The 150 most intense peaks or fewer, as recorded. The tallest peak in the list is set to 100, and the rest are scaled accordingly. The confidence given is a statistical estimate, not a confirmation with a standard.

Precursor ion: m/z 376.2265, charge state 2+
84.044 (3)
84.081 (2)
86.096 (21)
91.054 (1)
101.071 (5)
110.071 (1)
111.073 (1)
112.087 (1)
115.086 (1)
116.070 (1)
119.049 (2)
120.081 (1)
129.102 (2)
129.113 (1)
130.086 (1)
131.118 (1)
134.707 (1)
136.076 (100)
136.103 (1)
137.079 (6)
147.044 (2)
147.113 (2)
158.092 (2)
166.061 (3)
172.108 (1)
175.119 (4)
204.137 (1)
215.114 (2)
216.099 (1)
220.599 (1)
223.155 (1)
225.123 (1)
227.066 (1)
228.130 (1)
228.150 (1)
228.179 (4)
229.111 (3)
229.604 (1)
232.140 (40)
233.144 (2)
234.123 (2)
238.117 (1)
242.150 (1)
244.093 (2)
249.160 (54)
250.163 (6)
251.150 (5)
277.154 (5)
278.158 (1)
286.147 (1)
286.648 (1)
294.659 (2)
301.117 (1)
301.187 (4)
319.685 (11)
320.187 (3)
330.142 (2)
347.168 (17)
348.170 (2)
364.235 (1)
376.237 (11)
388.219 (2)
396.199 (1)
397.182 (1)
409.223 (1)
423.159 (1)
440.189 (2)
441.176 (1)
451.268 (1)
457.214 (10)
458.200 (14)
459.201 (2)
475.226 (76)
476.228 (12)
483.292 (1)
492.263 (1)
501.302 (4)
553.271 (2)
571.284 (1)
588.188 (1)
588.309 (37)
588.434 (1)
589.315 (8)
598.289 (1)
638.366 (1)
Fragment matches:
y1	147.113
y2	204.137
y3	301.187
y4	388.219
y5	501.302
y6	638.366
y6^2+	319.685
b2	251.150
b3	364.235
b4	451.268
y1-H2O	129.102
y1-NH3	130.086
y5-H2O	483.292
y5-H2O^2+	242.150
a2	223.155
immonium K-NH3	84.081
immonium L/I	86.096
immonium H	110.071
y6^2+ M+1	320.187
Ranking:
  IHLSPGK	90%
Explained intensity: 12%
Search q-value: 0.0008
Protein match: Vanin 2 (VNN1, A0A5F5Q314)
Location: 449-455
Protein's organism: Equus caballus
Precursor neutral mass: 750.438 Da
Order taken from the database: none

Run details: Taxonomy: Equus caballus. Sample details: material: seminal plasma. The proteins had been digested by trypsin. The instrument in this experiment was Q Exactive HF; ions were fragmented by HCD.